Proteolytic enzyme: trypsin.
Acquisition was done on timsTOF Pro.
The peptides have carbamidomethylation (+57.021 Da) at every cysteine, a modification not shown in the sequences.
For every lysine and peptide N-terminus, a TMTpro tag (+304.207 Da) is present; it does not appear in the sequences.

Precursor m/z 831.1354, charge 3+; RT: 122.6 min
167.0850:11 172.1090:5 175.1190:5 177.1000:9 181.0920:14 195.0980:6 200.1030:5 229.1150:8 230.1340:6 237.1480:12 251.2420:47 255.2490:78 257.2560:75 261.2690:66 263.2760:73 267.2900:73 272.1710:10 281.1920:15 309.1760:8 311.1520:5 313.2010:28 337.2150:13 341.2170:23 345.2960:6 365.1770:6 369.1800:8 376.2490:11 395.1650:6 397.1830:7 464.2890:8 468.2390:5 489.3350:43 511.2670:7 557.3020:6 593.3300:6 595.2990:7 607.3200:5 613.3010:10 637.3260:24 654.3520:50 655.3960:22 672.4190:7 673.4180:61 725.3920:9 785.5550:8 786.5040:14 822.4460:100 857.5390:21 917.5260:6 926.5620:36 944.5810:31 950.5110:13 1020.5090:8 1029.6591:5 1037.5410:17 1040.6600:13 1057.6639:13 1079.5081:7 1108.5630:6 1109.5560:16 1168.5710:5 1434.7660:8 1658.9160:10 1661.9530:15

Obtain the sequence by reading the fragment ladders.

Charge 3+ and m/z 831.1354 put the neutral mass of the precursor at 2490.384 Da.

For the y series, read from the C-terminus and start from water plus a proton (19.018):
y1 175.1190: +156.1012 = R
y2 272.1710: +97.0520 = P
y(n) 557.3020: +285.1310 = tentatively E + R, or V + W, order unknown
y(n) 654.3520: +97.0500 = P
y(n) 725.3920: +71.0400 = A
y(n) 822.4460: +97.0540 = P
y(n) 950.5110: +128.0650 = Q
y(n) 1037.5410: +87.0300 = S
y(n) 1108.5630: +71.0220 = A
Interval from the last y ion to the full peptide (MH+): 1382.83 = a gap of unknown composition

b ions, from the N-terminus, starting at a proton (1.007):
b1 376.2490: +375.2417 = A with the terminal +304.21
b2 489.3350: +113.0860 = L/I
b4 673.4180: +184.0830 = tentatively P + S, order unknown
b5 786.5040: +113.0860 = L/I
b6 857.5390: +71.0350 = A
b7 944.5810: +87.0420 = S
b8 1057.6639: +113.0829 = L/I

Given the precursor mass, the b ion at 1057.6639 and the y ion at 1108.5630 break bonds that are 326.17 apart: a gap of unknown composition

That gives AL[184.0830]LASL[326.17]ASQPAP[285.1310]PR; these steps do not settle the rest. Mass does not tell L from I, so L stands for either.

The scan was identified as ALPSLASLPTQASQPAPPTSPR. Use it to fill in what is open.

184.0830 = PS (calculated 184.085)
326.17 = PTQ (calculated 326.159)
285.1310 = PTS (calculated 285.132)
The whole peptide comes to 2490.377 Da, against 2490.384 measured.

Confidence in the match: near certain, 99%
Annotated peaks: 175.1190 (y1), 272.1710 (y2), 376.2490 (b1), 489.3350 (b2), 557.3020 (y5), 637.3260 (y6-NH3), 654.3520 (y6), 673.4180 (b4), 725.3920 (y7), 786.5040 (b5), 822.4460 (y8), 857.5390 (b6), 926.5620 (b7-H2O), 944.5810 (b7), 950.5110 (y9), 1020.5090 (y10-NH3), 1029.6591 (a8), 1037.5410 (y10), 1057.6639 (b8), 1108.5630 (y11)